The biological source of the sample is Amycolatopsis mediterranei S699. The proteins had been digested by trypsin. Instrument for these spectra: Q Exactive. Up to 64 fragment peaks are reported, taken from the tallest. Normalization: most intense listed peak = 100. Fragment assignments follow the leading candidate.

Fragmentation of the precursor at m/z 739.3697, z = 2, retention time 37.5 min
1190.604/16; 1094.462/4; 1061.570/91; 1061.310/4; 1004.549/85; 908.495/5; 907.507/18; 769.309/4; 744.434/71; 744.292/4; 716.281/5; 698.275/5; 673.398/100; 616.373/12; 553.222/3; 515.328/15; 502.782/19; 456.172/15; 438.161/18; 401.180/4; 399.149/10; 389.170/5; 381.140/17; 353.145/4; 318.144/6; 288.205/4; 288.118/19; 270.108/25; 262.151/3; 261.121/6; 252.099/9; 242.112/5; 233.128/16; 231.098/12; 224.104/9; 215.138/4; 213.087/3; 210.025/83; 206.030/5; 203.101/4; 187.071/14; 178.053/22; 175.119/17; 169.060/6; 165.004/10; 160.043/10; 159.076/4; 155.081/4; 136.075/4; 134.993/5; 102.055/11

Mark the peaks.
a1 (102.055) | immonium Y (136.075) | int GP (155.081) | a2 (159.076) | b2-H2O (169.060) | y1 (175.119) | b2 (187.071) | int TE-CO (203.101) | int TE-H2O (213.087) | int TE (231.098) | int PY-CO (233.128) | int PY (261.121) | b3-H2O (270.108) | b3 (288.118) | y2 (288.205) | int GPY (318.144) | b4-H2O (399.149) | b5-H2O (456.172) | y10^2 (502.782) | y5 (515.328) | b6-H2O (553.222) | y6 (616.373) | y7 (673.398) | b7-H2O (716.281) | y8 (744.434) | y9 (907.507) | y10 (1004.549) | y11 (1061.570) | y12 (1190.604)

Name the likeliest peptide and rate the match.
EGTEGPYAGTGGLIR (0.99)

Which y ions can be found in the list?
y1, y2, y5, y6, y7, y8, y9, y10, y11 and y12.

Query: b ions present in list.
b2 and b3.

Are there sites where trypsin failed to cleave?
Missed cleavages: none.